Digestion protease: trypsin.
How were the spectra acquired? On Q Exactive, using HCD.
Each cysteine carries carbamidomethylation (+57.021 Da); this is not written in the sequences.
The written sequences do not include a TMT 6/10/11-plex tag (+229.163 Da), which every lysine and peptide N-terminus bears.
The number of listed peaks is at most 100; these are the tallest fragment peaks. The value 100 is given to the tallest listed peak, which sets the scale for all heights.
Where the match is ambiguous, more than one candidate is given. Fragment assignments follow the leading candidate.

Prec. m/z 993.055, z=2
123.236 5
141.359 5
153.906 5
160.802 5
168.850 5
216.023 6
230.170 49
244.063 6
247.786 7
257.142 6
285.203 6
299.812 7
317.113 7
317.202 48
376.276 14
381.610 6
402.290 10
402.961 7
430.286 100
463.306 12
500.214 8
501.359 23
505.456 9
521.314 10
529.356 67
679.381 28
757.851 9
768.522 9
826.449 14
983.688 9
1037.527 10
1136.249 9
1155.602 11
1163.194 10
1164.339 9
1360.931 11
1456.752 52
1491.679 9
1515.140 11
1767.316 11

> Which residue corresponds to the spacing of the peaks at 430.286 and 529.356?
gap=99.070; residue=valine (V); residue mass=99.068

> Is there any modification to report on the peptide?
No, there is none to report.

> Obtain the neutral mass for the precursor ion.
The value is 1984.095 Da, the product of (m/z − 1.00728) and 2.

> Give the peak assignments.
230.170 → cleaved tag
317.202 → b1
376.276 → y1
402.290 → a2
430.286 → b2
463.306 → y2
501.359 → a3
529.356 → b3
679.381 → y4
826.449 → y5
1037.527 → y7-NH3
1155.602 → y8
1456.752 → y11

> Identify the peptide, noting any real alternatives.
SLVPGFTDIFSESK, secure

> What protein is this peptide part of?
Zinc finger ZZ-type and EF-hand domain-containing protein 1 (ZZEF1, O43149), residues 163 to 176.

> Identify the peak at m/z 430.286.
Peak at m/z 430.286, assigned b2: the first 2 residues (SL), charge 1+.

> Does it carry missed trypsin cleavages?
None were missed.

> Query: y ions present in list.
y1, y2, y4, y5, y8 and y11.